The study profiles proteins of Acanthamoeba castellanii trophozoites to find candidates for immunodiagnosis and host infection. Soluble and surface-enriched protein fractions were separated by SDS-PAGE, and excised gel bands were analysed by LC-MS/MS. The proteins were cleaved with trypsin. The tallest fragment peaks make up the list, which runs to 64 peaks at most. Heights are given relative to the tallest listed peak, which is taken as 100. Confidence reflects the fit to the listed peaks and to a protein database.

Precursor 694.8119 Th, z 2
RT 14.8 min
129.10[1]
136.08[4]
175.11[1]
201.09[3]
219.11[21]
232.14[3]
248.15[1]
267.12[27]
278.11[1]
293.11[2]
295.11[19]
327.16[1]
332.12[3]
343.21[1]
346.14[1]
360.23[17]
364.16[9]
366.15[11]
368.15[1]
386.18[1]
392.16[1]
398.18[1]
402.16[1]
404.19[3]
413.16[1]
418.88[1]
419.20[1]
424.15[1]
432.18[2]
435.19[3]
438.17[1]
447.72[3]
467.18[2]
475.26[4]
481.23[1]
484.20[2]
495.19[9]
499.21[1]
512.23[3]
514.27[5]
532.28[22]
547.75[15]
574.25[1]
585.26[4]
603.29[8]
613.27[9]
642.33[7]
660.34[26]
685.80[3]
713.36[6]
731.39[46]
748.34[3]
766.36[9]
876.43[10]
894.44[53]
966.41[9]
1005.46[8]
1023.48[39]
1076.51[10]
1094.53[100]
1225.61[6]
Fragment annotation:
mz,ion
360.23,y3 +GRK
475.26,y4 +D
532.28,y5 +G
660.34,y6 +Q
731.39,y7 +A
894.44,y8 +Y
447.72,y8(2+)
1023.48,y9 +E
1094.53,y10 +A
547.75,y10(2+)
295.11,b2 +YM
366.15,b3 +A
495.19,b4 +E
343.21,y3-NH3
514.27,y5-H2O
642.33,y6-H2O
713.36,y7-H2O
876.43,y8-H2O
1005.46,y9-H2O
1076.51,y10-H2O
267.12,a2
685.80,parent-H2O(2+)
201.09,int AE
293.11,int EY
386.18,int GDGR
Peptide: YMAEYAQGDGRK (0.99)
Mods: none | Chemical formula: C59H89N17O20S | Explained intensity: 78% | Backbone bonds with an ion: 8 of 11 | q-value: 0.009